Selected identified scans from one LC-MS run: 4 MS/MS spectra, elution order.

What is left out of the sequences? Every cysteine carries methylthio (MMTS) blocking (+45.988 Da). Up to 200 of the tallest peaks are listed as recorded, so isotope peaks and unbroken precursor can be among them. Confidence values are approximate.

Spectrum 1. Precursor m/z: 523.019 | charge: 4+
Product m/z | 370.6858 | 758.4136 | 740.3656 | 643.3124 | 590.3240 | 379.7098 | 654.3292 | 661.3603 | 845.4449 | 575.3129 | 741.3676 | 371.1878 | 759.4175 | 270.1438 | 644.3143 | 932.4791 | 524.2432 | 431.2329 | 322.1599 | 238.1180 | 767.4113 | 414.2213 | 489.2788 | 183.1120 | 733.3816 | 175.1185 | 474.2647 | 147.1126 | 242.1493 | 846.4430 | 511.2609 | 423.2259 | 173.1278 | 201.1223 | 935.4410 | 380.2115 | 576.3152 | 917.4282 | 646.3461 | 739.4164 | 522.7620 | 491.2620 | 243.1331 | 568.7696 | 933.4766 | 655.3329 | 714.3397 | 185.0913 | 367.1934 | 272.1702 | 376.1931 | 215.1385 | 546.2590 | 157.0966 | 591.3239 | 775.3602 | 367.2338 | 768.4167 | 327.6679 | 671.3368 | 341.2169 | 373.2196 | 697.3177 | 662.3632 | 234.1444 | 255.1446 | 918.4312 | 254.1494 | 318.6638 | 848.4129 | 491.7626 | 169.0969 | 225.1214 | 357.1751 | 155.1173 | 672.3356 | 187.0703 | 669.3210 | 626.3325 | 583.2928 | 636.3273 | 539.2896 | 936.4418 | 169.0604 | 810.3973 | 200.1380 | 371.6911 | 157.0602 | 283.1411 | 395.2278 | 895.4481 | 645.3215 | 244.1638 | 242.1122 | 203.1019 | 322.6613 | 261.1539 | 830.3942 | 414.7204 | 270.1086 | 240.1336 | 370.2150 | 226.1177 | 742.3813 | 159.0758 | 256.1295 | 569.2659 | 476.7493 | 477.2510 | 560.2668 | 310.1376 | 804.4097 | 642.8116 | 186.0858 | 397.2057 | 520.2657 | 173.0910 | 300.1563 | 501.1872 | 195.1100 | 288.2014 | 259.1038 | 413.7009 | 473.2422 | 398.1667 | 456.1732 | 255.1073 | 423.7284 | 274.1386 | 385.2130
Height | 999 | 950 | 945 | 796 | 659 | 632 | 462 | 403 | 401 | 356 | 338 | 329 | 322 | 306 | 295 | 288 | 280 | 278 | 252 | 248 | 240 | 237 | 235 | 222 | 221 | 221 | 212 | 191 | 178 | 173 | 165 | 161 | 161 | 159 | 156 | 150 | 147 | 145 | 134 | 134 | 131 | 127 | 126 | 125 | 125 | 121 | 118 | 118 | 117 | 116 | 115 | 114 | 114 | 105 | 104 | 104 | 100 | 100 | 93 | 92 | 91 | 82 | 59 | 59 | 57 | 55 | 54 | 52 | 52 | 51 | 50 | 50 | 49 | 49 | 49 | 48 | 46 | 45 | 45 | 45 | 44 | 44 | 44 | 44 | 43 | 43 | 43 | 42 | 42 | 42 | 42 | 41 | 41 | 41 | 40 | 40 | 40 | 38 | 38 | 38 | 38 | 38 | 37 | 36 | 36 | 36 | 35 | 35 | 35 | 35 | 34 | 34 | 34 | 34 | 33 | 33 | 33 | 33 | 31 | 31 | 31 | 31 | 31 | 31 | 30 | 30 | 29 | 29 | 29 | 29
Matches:
- RHSTTAIQGSISDSATTTPR with an M+2 precursor [99%]
Peak identities:
- y1, 175.1185
- y2-NH3, 255.1446
- internal-TTA-H2O, 256.1295
- y2, 272.1702
- internal-TTA, 274.1386
- b5-H2O++, 283.1411
- internal-TTP, 300.1563
- b6-H2O++, 318.6638
- b6++, 327.6679
- y7++, 367.1934
- y3, 373.2196
- y4, 474.2647
- b9++, 476.7493
- b9++ isotope, 477.2510
- b10-H2O++, 511.2609
- b10++, 520.2657
- y5, 575.3129
- y5 isotope, 576.3152
- b5, 583.2928
- a6, 626.3325
- y6, 646.3461
- b6, 654.3292
- b6 isotope, 655.3329
- b13-NH3++, 669.3210
- y7, 733.3816
- a7, 739.4164
- b7, 767.4113
- b7 isotope, 768.4167
- y8-H2O, 830.3942
- y8, 848.4129
- y9-H2O, 917.4282
- y9-H2O isotope, 918.4312
- y9, 935.4410
- y9 isotope, 936.4418

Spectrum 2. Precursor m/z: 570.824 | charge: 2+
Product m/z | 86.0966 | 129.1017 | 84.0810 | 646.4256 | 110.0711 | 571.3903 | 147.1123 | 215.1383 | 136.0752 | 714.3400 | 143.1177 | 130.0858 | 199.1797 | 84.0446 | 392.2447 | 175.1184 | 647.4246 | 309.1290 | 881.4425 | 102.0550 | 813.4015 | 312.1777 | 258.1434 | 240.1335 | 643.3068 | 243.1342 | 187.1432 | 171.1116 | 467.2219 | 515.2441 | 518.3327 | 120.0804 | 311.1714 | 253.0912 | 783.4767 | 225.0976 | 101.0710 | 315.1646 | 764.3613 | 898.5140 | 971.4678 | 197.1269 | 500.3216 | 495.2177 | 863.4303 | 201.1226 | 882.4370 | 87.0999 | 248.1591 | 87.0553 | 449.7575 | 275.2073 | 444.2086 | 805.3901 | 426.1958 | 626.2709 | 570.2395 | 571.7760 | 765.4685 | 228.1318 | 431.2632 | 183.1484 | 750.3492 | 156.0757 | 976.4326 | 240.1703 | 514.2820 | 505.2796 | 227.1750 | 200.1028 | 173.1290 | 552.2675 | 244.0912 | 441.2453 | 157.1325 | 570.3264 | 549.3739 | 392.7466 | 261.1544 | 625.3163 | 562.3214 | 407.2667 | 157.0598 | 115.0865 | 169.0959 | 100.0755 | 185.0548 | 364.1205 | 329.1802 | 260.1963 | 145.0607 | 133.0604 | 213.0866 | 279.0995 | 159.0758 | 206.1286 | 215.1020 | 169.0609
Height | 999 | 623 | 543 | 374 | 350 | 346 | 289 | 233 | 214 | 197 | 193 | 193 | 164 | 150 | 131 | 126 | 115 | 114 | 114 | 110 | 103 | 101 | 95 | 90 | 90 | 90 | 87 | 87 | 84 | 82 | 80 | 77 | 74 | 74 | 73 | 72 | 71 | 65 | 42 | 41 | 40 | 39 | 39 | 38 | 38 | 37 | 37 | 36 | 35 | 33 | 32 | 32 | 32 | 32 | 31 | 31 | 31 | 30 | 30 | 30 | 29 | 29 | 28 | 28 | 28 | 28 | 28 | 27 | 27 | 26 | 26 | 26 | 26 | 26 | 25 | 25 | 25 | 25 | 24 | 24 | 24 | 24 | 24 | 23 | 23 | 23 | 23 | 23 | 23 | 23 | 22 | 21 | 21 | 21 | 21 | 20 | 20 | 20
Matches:
- LEDHPK(me)FLK [90%]
Peak identities:
- E-H2O immonium, 84.0446
- K-NH3 immonium, 84.0810
- L/I immonium, 86.0966
- L/I immonium isotope, 87.0999
- E immonium, 102.0550
- H immonium, 110.0711
- F immonium, 120.0804
- y1-H2O, 129.1017
- y1-NH3, 130.0858
- y1, 147.1123
- a2, 215.1383
- internal-DH-CO, 225.0976
- internal-PK(me), 240.1703
- b2, 243.1342
- internal-DH, 253.0912
- y2, 260.1963
- y6++, 392.2447
- y6++ isotope, 392.7466
- y3, 407.2667
- y7-NH3++, 441.2453
- y7++, 449.7575
- a4, 467.2219
- b4, 495.2177
- internal-PK(me)FL, 500.3216
- y8-H2O++, 505.2796
- y8++, 514.2820
- y4, 549.3739
- prec-NH3++, 562.3214
- y5, 646.4256
- y5 isotope, 647.4246
- y6, 783.4767
- b7-H2O, 863.4303
- b7, 881.4425
- y7, 898.5140

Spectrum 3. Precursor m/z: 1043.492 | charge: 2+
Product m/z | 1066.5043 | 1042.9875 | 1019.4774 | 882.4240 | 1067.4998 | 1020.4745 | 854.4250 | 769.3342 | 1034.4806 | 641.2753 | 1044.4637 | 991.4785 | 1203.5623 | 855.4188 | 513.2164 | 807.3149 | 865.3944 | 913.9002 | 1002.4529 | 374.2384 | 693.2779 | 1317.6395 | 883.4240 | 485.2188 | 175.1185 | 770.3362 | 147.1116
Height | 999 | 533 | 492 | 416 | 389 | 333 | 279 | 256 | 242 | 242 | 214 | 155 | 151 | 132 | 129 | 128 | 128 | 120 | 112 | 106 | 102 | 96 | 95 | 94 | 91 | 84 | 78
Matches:
- FNNHQQLHPDTSYENIK with an M+1 precursor [99%]
Peak identities:
- y1, 147.1116
- y3, 374.2384
- b4, 513.2164
- b5, 641.2753
- b6, 769.3342
- b6 isotope, 770.3362
- y7, 854.4250
- b7-NH3, 865.3944
- b7, 882.4240
- b7 isotope, 883.4240
- a8, 991.4785
- b8-NH3, 1002.4529
- b8, 1019.4774
- b8 isotope, 1020.4745
- prec-NH3++, 1034.4806
- prec++, 1042.9875
- y9, 1066.5043
- y9 isotope, 1067.4998
- y10, 1203.5623

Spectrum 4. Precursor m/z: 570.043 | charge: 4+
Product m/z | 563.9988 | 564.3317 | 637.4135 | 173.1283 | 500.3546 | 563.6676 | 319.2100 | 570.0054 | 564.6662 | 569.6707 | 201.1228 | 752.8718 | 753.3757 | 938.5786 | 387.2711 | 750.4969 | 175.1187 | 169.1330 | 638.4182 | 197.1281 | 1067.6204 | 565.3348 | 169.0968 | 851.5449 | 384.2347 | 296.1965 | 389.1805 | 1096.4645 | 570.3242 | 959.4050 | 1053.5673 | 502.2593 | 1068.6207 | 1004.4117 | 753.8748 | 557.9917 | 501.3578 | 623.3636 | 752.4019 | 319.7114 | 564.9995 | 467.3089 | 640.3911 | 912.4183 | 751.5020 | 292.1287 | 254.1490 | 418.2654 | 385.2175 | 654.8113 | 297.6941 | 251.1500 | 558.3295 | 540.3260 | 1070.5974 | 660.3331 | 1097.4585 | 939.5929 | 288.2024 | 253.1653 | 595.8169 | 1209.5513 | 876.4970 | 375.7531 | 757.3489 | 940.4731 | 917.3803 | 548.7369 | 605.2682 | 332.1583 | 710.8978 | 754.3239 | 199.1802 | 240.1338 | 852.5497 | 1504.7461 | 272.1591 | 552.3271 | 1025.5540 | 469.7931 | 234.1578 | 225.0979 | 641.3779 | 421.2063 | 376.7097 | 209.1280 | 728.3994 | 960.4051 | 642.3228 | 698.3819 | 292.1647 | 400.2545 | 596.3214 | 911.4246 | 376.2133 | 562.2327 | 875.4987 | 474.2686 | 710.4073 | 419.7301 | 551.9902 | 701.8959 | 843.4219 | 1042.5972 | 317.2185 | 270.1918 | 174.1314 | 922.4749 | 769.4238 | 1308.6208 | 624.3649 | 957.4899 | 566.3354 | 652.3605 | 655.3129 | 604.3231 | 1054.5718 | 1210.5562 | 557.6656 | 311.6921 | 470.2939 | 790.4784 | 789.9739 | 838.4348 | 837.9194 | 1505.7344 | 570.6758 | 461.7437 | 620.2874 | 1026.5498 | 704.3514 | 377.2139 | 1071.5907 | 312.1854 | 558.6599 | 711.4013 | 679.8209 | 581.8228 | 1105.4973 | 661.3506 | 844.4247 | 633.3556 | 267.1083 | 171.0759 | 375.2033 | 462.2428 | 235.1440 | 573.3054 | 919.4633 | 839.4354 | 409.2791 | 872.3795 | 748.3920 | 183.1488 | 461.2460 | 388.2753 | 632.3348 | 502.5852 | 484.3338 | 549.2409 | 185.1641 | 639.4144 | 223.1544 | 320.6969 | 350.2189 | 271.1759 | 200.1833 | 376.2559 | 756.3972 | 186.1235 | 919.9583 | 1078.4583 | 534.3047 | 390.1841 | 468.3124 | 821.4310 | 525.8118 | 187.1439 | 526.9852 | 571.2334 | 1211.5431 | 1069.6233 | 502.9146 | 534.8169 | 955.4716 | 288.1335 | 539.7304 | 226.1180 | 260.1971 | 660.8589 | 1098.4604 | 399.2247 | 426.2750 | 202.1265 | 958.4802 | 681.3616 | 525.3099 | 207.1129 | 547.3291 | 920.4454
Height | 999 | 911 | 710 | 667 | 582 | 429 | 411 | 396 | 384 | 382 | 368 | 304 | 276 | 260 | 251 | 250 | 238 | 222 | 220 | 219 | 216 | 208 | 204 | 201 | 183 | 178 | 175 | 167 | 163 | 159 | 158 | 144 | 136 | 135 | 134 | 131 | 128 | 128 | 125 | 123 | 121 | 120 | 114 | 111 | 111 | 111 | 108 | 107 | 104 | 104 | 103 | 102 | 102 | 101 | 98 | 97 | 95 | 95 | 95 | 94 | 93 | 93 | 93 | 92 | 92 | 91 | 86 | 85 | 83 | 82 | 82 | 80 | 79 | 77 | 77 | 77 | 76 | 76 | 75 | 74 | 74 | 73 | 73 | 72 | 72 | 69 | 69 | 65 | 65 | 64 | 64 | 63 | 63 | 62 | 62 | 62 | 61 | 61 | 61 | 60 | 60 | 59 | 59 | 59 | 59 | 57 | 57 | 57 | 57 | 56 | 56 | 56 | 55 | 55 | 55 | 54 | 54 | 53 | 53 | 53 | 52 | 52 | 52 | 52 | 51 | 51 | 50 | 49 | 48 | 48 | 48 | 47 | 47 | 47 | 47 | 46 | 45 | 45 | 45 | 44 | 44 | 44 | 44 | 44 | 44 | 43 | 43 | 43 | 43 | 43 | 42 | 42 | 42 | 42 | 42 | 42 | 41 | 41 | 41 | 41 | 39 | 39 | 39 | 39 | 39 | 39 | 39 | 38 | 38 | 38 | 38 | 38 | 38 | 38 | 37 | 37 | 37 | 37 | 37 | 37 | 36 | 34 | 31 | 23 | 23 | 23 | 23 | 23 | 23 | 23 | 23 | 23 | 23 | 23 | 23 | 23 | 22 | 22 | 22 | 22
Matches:
- YKEIVDKNESLNDYFTGIK with an M+1 precursor [85%]
Peak identities:
- y4-NH3++, 201.1228
- y2, 260.1971
- b2, 292.1647
- y3, 317.2185
- y4-H2O, 400.2545
- y4, 418.2654
- b3, 421.2063
- y5-H2O, 547.3291
- b5, 633.3556
- y6, 728.3994
- b6, 748.3920
- y7, 843.4219
- y7 isotope, 844.4247
- y16-H2O++, 919.4633
- y16-H2O++ isotope, 919.9583

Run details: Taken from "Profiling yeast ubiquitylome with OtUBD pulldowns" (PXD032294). The biological source of the sample is Saccharomyces cerevisiae. The sample: material: whole cell lysate, affinity pulldown eluate; medium: YPD; time: mid-exponential phase. Peptides were produced with trypsin as the protease. Spectra from Q Exactive.